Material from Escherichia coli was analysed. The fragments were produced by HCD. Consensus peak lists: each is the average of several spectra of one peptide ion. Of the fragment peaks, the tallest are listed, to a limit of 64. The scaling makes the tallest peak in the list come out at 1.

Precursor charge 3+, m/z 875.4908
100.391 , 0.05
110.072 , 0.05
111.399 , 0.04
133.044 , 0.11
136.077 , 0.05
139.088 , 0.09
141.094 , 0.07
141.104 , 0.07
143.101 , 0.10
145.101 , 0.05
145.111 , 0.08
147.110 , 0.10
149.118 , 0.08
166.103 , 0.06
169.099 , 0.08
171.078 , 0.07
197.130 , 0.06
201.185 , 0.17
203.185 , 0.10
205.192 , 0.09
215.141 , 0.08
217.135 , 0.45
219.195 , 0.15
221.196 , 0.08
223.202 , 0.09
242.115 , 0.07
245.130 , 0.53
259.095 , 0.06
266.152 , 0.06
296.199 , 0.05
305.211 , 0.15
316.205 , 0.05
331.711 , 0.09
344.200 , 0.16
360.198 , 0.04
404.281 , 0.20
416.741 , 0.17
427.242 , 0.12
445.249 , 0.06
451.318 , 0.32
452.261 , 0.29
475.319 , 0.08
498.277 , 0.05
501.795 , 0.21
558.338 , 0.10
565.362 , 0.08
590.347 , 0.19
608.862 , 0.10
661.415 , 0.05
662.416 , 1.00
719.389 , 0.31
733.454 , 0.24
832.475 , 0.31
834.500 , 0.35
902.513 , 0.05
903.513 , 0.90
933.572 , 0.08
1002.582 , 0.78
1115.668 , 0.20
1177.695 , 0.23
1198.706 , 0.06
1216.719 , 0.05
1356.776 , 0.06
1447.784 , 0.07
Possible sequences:
1. (itraq8)-VADELAVITC(cam)APFVTAPNK(itraq8) - confident
Elemental formula: C104[13C]14H194N28[15N]2O34S; Monoisotopic mass: 2623.4505 Da; Explained intensity: 70%; Cleavages seen: 16 of 18; Protein's organism: Escherichia coli
Labelled peaks: immonium C(cam) = 133.044 | internal AP-CO = 141.104 | internal AP = 169.099 | internal IT-H2O = 197.130 | internal IT = 215.141 | internal PF-CO = 217.135 | internal PF = 245.130 | intact tag = 305.211 | y3^2 = 331.711 | internal PFV = 344.200 | b1 = 404.281 | internal PFVT = 445.249 | y1 = 451.318 | b2 = 475.319 | y2 = 565.362 | b3 = 590.347 | y3 = 662.416 | b4 = 719.389 | y4 = 733.454 | b5 = 832.475 | y5 = 834.500 | b6 = 903.513 | y6 = 933.572 | b7 = 1002.582 | b8 = 1115.668 | y8 = 1177.695 | b9-H2O = 1198.706 | b9 = 1216.719 | b11 = 1447.784